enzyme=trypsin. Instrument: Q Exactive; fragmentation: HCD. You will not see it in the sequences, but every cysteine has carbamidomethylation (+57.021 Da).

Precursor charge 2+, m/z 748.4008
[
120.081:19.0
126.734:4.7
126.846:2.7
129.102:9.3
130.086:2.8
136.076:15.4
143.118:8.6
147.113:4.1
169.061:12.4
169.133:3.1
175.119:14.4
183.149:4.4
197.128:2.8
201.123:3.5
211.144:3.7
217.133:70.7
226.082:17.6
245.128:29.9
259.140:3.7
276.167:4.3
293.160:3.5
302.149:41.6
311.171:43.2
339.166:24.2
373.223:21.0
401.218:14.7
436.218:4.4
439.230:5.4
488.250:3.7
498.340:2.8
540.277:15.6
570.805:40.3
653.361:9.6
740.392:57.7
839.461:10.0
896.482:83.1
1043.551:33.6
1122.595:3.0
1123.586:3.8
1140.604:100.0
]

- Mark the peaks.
  175.119 -> y1, 276.167 -> y2, 439.230 -> y3, 540.277 -> y4, 653.361 -> y5, 740.392 -> y6, 839.461 -> y7, 896.482 -> y8, 1043.551 -> y9, 1140.604 -> y10, 570.805 -> y10++, 259.140 -> y2-NH3, 1122.595 -> y10-H2O, 1123.586 -> y10-NH3, 169.061 -> b2-NH3, 226.082 -> b3-NH3, 339.166 -> b4-NH3, 436.218 -> b5-NH3, 183.149 -> IP-CO internal, 201.123 -> SI internal, 211.144 -> IP internal, 217.133 -> PF-CO internal, 245.128 -> PF internal, 302.149 -> PFG internal, 401.218 -> PFGV internal, 488.250 -> PFGVS internal, 120.081 -> imm(F), 136.076 -> imm(Y)

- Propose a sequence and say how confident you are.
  {"ANGIPFGVSITYTR": "99%"}

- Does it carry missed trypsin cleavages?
  Zero.

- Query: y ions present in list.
  y1, y2, y3, y4, y5, y6, y7, y8, y9 and y10.

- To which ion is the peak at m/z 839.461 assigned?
  The ion observed at m/z 839.461 is y7. It represents the last 7 residues (VSITYTR), charge 1+.

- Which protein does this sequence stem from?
  Fe-S oxidoreductase (COPRO5265_1239, B5Y9U8, Coprothermobacter proteolyticus), residues 238 to 251.